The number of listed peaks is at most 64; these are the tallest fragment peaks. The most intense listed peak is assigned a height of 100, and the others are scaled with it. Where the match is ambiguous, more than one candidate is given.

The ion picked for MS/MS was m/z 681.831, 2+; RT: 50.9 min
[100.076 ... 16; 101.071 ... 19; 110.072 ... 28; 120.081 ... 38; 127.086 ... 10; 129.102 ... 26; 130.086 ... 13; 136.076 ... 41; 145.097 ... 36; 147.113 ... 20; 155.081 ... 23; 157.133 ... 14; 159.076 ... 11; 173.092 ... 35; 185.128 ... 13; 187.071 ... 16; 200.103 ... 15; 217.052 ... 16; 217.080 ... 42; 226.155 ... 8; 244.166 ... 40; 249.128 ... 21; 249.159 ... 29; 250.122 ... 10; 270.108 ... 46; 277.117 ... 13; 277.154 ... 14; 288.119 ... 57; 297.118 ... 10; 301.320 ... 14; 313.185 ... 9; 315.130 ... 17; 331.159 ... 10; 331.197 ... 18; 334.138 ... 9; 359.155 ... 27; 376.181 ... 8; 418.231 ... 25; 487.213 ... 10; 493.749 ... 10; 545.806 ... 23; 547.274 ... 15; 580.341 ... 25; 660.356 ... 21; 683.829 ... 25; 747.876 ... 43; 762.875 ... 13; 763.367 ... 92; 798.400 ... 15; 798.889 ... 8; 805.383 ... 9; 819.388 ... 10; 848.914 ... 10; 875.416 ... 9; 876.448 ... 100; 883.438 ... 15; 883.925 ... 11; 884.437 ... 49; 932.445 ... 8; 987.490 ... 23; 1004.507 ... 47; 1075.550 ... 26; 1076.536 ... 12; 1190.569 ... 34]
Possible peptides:
* ATDAQLCLESSPK - 99%
Molecular formula: C56H95N15O22S; Calculated mass: 1361.6497 Da; Intensity explained: 60%; Bonds covered: 11 of 12
Labelled peaks:
* 876.45 = y8
* 763.37 = y7
* 288.12 = b3
* 1004.51 = y9
* 270.11 = b3-H2O
* 217.08 = internal-TD
* 244.17 = y2
* 145.10 = a2
* 173.09 = b2
* 1190.57 = y11
* 359.16 = b4
* 1075.55 = y10
* 129.10 = y1-H2O
* 418.23 = y4
* 155.08 = b2-H2O
* 987.49 = y9-NH3
* 660.36 = y6
* 147.11 = y1
* 101.07 = Imm-Q
* 331.20 = y3
* 315.13 = internal-DAQ
* 187.07 = internal-DA
* 200.10 = internal-AQ
* 547.27 = y5
* 130.09 = y1-NH3
* 159.08 = internal-DA-CO
* 493.75 = y9-H2O^2
* 331.16 = a4
* 487.21 = b5
* 313.19 = y3-H2O
* 226.16 = y2-H2O

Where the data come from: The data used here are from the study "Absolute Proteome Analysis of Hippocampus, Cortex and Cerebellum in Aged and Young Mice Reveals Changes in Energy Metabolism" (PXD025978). Derived from Mus musculus. Conditions of this sample: strain: C57BL/10J; extract: SDS lysate, MED FASP LysC and trypsin digest. Protein digestion was performed with trypsin. Fragmentation: HCD; instrument: Q Exactive HF.